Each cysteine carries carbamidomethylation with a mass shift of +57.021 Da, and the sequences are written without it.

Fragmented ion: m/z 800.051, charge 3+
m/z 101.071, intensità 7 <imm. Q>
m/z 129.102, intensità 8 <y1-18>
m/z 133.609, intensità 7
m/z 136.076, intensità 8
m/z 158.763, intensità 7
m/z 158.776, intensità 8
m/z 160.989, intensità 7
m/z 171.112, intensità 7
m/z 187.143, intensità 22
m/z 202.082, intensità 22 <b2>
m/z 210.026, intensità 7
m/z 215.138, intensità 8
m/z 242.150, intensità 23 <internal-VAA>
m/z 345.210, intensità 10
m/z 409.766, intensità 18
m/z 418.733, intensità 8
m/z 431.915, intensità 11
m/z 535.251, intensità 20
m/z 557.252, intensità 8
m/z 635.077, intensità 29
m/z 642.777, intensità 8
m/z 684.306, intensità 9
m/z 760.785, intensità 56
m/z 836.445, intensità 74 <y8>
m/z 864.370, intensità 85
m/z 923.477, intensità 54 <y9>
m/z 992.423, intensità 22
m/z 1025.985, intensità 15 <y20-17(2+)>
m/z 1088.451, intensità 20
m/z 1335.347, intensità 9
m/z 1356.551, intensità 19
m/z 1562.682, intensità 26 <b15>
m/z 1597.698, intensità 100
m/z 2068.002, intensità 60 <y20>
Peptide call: NSESESNKVAAETQSPSLFGSTK
Estimated confidence: low
Measured neutral mass: 2397.131 Da

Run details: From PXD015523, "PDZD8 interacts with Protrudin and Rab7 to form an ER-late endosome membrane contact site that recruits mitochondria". In terms of species, the sample is from Homo sapiens. The sample: strain: HCT116; material: cells; treatment: DSP crosslinking; extract: immunoprecipitation, on-bead tryptic digest. The protease here was trypsin. MS instrument: Q Exactive Plus. Peaks come from MaxQuant's processed lists, in which most multiply charged fragments are given as 1+.